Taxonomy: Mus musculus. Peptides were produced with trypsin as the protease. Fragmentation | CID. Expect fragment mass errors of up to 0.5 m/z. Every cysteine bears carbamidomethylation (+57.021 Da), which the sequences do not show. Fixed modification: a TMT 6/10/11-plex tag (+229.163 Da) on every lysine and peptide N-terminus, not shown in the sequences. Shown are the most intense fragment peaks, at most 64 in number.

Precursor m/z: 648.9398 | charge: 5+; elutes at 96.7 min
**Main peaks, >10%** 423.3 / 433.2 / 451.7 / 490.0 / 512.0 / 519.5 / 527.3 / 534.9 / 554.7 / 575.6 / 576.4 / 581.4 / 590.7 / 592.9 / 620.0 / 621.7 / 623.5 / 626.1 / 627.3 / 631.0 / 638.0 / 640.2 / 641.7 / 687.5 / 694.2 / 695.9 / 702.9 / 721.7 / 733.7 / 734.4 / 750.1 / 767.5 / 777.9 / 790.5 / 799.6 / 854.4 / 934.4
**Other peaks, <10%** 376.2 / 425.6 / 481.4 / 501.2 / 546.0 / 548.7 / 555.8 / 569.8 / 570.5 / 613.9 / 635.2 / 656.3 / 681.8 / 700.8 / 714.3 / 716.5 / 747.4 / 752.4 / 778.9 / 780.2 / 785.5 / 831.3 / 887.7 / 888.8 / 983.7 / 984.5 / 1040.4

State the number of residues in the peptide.
Residue count: 24.

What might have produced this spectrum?
#1 FVHLDNLPEDGLQCVLCVGHQFGK | 99%

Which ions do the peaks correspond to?
y1 376.2
y2 433.2
y5++ 423.3
y8++ 581.4
y9++ 638.0
y10++ 687.5
y11++ 767.5
y12++ 831.3
b7++ 534.9
b12++ 790.5
b13++ 854.4
b14++ 934.4

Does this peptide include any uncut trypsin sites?
None.

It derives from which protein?
Zinc finger protein 638 (Znf638, Q61464), residues 1007 to 1030 (shared; other genes: 1).

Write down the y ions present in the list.
y1, y2, y5, y8, y9, y10, y11 and y12.